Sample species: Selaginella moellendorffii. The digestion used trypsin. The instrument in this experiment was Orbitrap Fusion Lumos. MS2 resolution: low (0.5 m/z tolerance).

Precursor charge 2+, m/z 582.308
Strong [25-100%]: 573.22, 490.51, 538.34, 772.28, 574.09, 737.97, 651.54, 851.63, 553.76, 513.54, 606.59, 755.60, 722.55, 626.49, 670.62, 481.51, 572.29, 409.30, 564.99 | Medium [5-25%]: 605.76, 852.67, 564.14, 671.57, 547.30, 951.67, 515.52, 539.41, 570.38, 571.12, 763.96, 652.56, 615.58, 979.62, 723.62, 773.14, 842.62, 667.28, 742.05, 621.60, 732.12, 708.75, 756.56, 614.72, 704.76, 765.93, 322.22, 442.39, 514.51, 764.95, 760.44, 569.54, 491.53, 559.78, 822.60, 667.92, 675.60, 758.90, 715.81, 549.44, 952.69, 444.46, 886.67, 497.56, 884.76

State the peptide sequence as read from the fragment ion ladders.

The precursor at m/z 582.308, charge 2+, has a neutral mass of 1162.601 Da.

y fragments, read from the C-terminus, starting with one water and one proton (19.018):
y2 322.22: +303.20 = perhaps F + R, or M(+15.99) + R (order unknown)
y3 409.30: +87.08 = S
y4 538.34: +129.04 = E
y5 651.54: +113.20 = L/I
y6 722.55: +71.01 = A
y7 851.63: +129.08 = E
y8 979.62: +127.99 = K/Q
End of the y ladder to MH+: 183.99 = perhaps A + L/I, or P + S (order unknown)

b series, read from the N-terminus, beginning at a proton (1.007):
b(n) 442.39: +441.38 = an unresolved gap
b(n) 513.54: +71.15 = A
b(n) 626.49: +112.95 = L/I
b(n) 755.60: +129.11 = E
b(n) 842.62: +87.02 = S
Gap from the last b ion to MH+ - H2O: 302.98 = perhaps F + R, or M(+15.99) + R (order unknown)

Reading, N- to C-terminus: [183.99](K/Q)EALES[303.20] (unresolved stretches are given as masses). Mass does not tell L from I, so L stands for either.

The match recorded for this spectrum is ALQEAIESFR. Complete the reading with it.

The gap of 183.99 is AL, calculated 184.121.
The gap of 303.20 is FR, calculated 303.170.
Its calculated mass is 1162.598 Da, and the precursor gives 1162.601.

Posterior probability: 0.99
Annotation:
y2	322.22
y3	409.30
y4	538.34
y5	651.54
y6	722.55
y7	851.63
y8	979.62
y8 2+	490.51
b4	442.39
b5	513.54
b6	626.49
b7	755.60
b8	842.62
parent-H2O 2+	573.22
b5 iso1	514.51
y4 iso1	539.41
y5 iso1	652.56
y6 iso1	723.62
b7 iso1	756.56
y7 iso1	852.67